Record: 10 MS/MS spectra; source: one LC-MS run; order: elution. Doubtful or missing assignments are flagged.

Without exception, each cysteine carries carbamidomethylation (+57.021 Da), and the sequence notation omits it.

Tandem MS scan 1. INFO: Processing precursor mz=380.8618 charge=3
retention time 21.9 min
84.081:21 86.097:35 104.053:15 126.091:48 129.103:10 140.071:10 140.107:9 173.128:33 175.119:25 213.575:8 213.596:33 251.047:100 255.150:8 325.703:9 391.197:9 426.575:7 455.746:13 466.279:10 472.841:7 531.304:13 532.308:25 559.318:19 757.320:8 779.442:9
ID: ETMEK(+56.03)YKR (85%)
Modified residues: propionylation on K5
Calculated mass: 1139.5645 Da
Neutral mass: 1139.564 Da
Peak annotations:
- imm. K-NH3, 84.081
- imm. M, 104.053
- y(1), 175.119
- y(4)++, 325.703
- y(6)++, 455.746
- y(3), 466.279
- y(5), 779.442

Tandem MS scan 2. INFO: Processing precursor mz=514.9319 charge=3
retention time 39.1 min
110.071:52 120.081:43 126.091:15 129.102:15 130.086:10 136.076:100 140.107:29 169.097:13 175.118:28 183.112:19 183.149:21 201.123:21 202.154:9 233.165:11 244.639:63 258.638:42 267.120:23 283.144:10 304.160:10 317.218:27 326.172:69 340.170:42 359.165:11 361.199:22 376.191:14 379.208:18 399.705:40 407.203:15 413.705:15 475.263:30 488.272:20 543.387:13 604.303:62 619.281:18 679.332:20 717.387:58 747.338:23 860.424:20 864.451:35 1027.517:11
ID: HGK(+56.03)HYFIEVNSR (90%)
Modified residues: propionylation on K3
Calculated mass: 1541.7739 Da
Neutral mass: 1541.774 Da
Peak annotations:
- imm. H, 110.071
- imm. F, 120.081
- imm. Y, 136.076
- y(1), 175.118
- b(4)++, 258.638
- b(5)++, 340.170
- y(3)-NH3, 359.165
- b(3)-H2O, 361.199
- y(3), 376.191
- b(3), 379.208
- b(6)++, 413.705
- y(4), 475.263
- y(5), 604.303
- b(5), 679.332
- y(6), 717.387
- y(7), 864.451
- y(8), 1027.517

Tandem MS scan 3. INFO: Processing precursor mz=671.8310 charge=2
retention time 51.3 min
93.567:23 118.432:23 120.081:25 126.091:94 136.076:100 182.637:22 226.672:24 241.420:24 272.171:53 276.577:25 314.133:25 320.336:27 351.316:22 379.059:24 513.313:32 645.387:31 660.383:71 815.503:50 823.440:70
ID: YGGGGQYFAK(+42.01)PR (90%)
Modified residues: acetylation on K10
Calculated mass: 1341.6466 Da
Neutral mass: 1341.647 Da
Peak annotations:
- imm. F, 120.081
- imm. K(ac)-NH3, 126.091
- imm. Y, 136.076
- y(2), 272.171
- y(4), 513.313
- y(5), 660.383
- y(6), 823.440

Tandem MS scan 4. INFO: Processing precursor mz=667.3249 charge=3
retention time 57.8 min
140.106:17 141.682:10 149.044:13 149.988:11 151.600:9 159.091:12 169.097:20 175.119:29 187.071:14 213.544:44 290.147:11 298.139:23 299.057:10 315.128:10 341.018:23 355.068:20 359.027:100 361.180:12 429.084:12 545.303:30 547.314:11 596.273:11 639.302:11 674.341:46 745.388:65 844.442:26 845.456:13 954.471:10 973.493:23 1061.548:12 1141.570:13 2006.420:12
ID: EAGEQVASSPAEVAEK(+56.03)ADR (90%)
Modified residues: propionylation on K16
Calculated mass: 1998.9494 Da
Neutral mass: 1998.953 Da
Peak annotations:
- y(1), 175.119
- y(2), 290.147
- int(PAE), 298.139
- int(GEQ), 315.128
- y(3), 361.180
- y(4), 545.303
- b(6)-H2O, 596.273
- y(5), 674.341
- y(6), 745.388
- y(7), 844.442
- y(8), 973.493
- y(10), 1141.570

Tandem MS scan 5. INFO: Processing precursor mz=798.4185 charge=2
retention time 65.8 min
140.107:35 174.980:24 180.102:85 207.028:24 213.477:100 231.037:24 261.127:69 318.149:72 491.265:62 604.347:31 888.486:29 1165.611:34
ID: LM(+15.99)GLYNGQVLCK(+56.03)K (85%)
Modified residues: oxidation on M2 and propionylation on K12
Calculated mass: 1594.8211 Da
Neutral mass: 1594.822 Da
Peak annotations:
- b(2), 261.127
- b(3), 318.149
- y(3), 491.265
- y(4), 604.347
- y(9), 1165.611

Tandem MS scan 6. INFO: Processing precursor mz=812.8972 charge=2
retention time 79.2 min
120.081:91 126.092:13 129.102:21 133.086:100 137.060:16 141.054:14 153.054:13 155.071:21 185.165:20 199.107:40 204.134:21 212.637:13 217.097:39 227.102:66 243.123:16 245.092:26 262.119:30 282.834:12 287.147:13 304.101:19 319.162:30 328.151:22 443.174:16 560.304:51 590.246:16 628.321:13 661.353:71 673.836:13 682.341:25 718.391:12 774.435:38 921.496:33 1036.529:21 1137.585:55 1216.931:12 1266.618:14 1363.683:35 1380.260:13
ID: FNPETDFLTGK(+56.03)DGK (90%)
Modified residues: propionylation on K11
Calculated mass: 1623.7781 Da
Neutral mass: 1623.780 Da
Peak annotations:
- imm. F, 120.081
- y(1)-H2O, 129.102
- int(PE-CO), 199.107
- y(2), 204.134
- int(PE), 227.102
- b(2)-NH3, 245.092
- b(2), 262.119
- y(3), 319.162
- int(PET), 328.151
- int(PETD), 443.174
- y(5), 560.304
- int(PETDF), 590.246
- y(6), 661.353
- y(12)-NH3++, 673.836
- y(12)++, 682.341
- y(7), 774.435
- y(8), 921.496
- y(9), 1036.529
- y(10), 1137.585
- y(11), 1266.618
- y(12), 1363.683

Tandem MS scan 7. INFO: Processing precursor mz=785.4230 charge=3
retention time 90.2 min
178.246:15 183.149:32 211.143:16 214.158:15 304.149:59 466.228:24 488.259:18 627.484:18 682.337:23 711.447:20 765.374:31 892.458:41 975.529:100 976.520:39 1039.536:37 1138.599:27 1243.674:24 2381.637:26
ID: SK(+56.03)LNHNAAFVQIPIGLEGDFK (40%)
Neutral mass: 2353.247 Da
Peak annotations:
- int(IP-CO), 183.149
- int(IP), 211.143
- y(4), 466.228
- y(9)++, 488.259
- y(7), 765.374
- b(8), 892.458
- b(9), 1039.536
- b(10), 1138.599

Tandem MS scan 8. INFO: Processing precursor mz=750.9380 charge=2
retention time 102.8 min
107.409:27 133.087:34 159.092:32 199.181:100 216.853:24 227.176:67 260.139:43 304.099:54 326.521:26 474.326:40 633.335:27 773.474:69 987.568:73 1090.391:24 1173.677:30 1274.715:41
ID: LLTWDVK(+56.03)DTLIK (40%)
Neutral mass: 1499.861 Da
Peak annotations:
- imm. W, 159.092
- a(2), 199.181
- b(2), 227.176
- y(4), 474.326
- y(6), 773.474
- y(8), 987.568

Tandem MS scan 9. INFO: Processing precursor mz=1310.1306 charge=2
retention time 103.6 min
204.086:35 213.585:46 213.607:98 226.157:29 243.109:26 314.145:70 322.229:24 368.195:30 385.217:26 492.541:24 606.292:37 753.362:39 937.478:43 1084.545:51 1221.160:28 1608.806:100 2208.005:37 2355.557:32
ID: GANAVGYTNYPDNVVFK(+56.03)FCEVAK (40%)
Neutral mass: 2618.247 Da
Peak annotations:
- b(3), 243.109
- b(4), 314.145
- y(5), 606.292
- y(6), 753.362
- y(7), 937.478
- y(8), 1084.545
- y(13), 1608.806

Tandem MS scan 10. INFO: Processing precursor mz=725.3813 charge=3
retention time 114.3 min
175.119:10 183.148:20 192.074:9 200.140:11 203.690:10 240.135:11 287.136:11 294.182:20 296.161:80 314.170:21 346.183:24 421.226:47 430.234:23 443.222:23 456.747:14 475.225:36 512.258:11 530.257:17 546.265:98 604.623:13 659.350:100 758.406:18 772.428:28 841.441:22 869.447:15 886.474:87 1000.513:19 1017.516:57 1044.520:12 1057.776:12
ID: EK(+56.03)FSPLTANLMNLLAENGR (85%)
Modified residues: propionylation on K2
Calculated mass: 2173.1201 Da
Neutral mass: 2173.122 Da
Peak annotations:
- y(1), 175.119
- int(TAN), 287.136
- b(2)-H2O, 296.161
- b(2), 314.170
- y(3), 346.183
- b(7)-H2O++, 421.226
- b(7)++, 430.234
- b(3)-H2O, 443.222
- b(8)-H2O++, 456.747
- y(4), 475.225
- b(4)-H2O, 530.257
- y(5), 546.265
- y(6), 659.350
- b(6), 758.406
- y(7), 772.428
- b(7)-H2O, 841.441
- y(8)-NH3, 869.447
- y(8), 886.474
- b(18)++, 1000.513
- y(9), 1017.516
- b(9), 1044.520

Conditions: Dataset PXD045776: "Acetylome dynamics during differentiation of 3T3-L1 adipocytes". Organism(s): Mus musculus. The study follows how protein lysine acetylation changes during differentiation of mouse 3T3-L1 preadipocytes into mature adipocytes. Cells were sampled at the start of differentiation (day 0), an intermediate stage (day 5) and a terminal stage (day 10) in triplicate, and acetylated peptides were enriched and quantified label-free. The peptides result from digestion with trypsin. Spectrometer: Q Exactive HF.